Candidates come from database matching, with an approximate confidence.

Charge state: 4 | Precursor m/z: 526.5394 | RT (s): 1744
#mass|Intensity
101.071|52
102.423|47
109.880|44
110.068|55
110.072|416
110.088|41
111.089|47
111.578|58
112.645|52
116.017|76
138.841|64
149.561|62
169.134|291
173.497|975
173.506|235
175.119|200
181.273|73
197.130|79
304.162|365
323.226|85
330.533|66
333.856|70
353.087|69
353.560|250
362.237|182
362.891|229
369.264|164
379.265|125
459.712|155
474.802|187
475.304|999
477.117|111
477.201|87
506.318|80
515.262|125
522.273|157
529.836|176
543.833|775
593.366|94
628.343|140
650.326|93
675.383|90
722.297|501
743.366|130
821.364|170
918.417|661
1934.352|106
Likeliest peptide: (tmtpro)-K(tmtpro)PDHVPVSSEDER
Reliability: 99%
Runners-up: nothing close
Elemental formula: C78[13C]14H149N21[15N]4O30 | Theoretical neutral mass: 2102.1253 Da | Error: +1.5 ppm | Share of listed intensity explained: 55% | Cleavages seen: 8 of 12 | Source protein: Ubiquitin-like modifier-activating enzyme 6 (Uba6, Q8C7R4) | Location: 810-822 | Protein's organism: Mus musculus | Precursor neutral mass: 2102.128 Da | Residues the ladder does not order: P2-D3, S8-D11
Interpreted peaks:
mz,ion
110.072,imm H
169.134,int VP-CO
175.119,y1
197.130,int VP
304.162,y2
362.891,b4 3+
369.264,b1 2+
459.712,y8 2+
475.304,b3 2+
543.833,b4 2+
593.366,b5 2+
722.297,y6
821.364,y7
918.417,y8

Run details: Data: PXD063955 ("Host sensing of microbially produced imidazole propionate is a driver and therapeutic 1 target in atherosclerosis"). Origin (species): Mus musculus. Protein digestion was performed with trypsin. Fragmentation by HCD; spectra measured on Orbitrap Fusion.